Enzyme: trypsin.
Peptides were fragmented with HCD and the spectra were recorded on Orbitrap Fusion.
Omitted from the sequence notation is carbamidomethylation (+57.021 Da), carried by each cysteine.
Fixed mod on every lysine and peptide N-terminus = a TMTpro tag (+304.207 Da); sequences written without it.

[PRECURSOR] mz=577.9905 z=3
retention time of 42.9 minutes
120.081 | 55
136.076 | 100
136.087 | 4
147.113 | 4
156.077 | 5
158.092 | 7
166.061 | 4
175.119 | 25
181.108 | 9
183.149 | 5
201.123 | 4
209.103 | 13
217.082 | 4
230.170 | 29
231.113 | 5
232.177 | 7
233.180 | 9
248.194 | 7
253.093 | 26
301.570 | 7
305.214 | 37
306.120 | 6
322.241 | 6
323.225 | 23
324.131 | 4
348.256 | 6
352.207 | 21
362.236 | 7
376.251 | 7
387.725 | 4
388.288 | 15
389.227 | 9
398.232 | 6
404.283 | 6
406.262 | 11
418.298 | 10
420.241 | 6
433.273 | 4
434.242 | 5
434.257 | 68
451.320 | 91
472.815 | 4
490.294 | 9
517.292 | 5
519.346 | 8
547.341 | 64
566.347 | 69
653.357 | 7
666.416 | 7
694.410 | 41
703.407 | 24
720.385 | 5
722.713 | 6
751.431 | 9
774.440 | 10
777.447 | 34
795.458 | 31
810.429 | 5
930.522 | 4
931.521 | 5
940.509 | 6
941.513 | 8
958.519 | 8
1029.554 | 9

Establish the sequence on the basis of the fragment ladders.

In neutral form, the 3+ precursor at m/z 577.9905 has a mass of 1730.950 Da.

Start at 19.018 (water plus a proton) and follow the y series from the C-terminus:
y1 451.320: +432.302 = K(+304.21)
y2 566.347: +115.027 = D
y3 703.407: +137.060 = H
y4 774.440: +71.033 = A
Taking the last y ion from MH+ leaves 957.52 = a stretch that the mass alone does not identify

The b series goes from the N-terminus, and its starting value is a proton (1.007):
b1 434.257: +433.250 = E with the terminal +304.21
b2 547.341: +113.084 = L/I
b3 694.410: +147.069 = F
b4 795.458: +101.048 = T
b5 958.519: +163.061 = Y
b6 1029.554: +71.035 = A
What remains between the final b ion and the whole peptide (MH+, less water)? 684.39 = a stretch that the mass alone does not identify

The peptide assignment is EIFTYAHDK, for which the calculated mass is 1730.949 Da. Telling L from I takes more than these masses.

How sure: 0.99
Explained peaks: F immonium at 120.081; Y immonium at 136.076; internal AH-CO at 181.108; internal AH at 209.103; internal HD at 253.093; tag ion at 305.214; internal AHD at 324.131; y3++ at 352.207; y4++ at 387.725; a1+ at 406.262; b1+ at 434.257; y1+ at 451.320; a2+ at 519.346; b2+ at 547.341; y2+ at 566.347; a3+ at 666.416; b3+ at 694.410; y3+ at 703.407; y4+ at 774.440; b4-H2O+ at 777.447; b4+ at 795.458; a5+ at 930.522; a5+ isotope at 931.521; b5-H2O+ at 940.509; b5+ at 958.519; b6+ at 1029.554